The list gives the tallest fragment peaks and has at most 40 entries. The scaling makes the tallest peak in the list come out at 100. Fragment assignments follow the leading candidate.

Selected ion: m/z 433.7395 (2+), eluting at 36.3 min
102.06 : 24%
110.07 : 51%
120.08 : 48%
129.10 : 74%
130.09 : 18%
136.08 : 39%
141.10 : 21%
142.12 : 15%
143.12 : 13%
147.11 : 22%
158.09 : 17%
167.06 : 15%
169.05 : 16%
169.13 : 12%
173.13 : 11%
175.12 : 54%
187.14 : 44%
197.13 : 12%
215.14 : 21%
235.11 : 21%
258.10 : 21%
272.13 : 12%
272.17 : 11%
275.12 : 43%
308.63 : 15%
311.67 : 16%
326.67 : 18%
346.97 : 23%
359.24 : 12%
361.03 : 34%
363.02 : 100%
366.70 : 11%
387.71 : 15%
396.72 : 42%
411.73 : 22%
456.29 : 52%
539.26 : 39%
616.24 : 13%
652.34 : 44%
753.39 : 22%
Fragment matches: Y immonium at 136.08; y1-NH3 at 158.09; y1 at 175.12; a2 at 187.14; b2-H2O at 197.13; b2 at 215.14; y2-NH3 at 272.13; y5++ at 326.67; y4 at 539.26; y5 at 652.34
Match: TLLSYNR
ID confidence: tentative
Could also be: LTLSYNR [tentative]
Different peptides fit this precursor.
Precursor neutral mass: 865.464 Da

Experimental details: organism=Sus scrofa domesticus. Sample details: strain: primary endometrial cells; material: extracellular vesicles from cell culture medium; medium: DMEM without fetal bovine serum. enzyme=trypsin. Tandem mass spectra were obtained on Q Exactive.